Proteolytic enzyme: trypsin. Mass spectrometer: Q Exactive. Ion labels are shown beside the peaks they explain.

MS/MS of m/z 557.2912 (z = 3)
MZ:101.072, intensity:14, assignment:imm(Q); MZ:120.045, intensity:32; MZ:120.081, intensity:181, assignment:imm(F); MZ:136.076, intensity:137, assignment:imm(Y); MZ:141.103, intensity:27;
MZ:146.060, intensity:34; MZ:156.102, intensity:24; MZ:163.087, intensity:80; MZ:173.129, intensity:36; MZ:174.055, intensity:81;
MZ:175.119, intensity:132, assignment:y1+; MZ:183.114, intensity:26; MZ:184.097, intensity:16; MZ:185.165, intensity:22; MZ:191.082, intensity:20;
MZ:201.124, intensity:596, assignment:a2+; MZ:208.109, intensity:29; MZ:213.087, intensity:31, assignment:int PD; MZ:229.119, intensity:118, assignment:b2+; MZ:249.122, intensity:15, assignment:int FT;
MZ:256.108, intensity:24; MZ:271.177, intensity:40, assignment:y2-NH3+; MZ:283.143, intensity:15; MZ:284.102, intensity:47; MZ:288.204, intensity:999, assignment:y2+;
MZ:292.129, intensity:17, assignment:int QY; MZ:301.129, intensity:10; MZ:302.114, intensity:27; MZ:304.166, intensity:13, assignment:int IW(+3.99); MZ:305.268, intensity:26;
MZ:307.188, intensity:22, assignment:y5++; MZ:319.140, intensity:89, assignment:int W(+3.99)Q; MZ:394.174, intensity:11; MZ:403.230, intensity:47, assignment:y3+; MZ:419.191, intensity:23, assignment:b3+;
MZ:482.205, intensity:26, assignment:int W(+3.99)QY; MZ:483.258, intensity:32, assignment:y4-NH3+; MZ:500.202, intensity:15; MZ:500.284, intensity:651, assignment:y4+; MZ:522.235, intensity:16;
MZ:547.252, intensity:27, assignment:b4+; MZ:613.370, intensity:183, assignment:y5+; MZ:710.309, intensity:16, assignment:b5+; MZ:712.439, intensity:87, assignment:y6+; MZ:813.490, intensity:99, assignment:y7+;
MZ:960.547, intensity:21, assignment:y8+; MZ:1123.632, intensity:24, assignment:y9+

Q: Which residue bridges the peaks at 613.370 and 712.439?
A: The step is 99.069; valine (V) has residue mass 99.068 and matches it.

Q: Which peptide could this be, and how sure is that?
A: DIW(+3.99)QYFTVLPDIR - strong

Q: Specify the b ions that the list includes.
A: b2, b3, b4 and b5.

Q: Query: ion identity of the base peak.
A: Ion: y2+. m/z: 288.204. Corresponds to the last 2 residues (IR), charge 1+.

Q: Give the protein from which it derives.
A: GMP synthase [glutamine-hydrolyzing] (guaA, P29727), residues 431 to 443.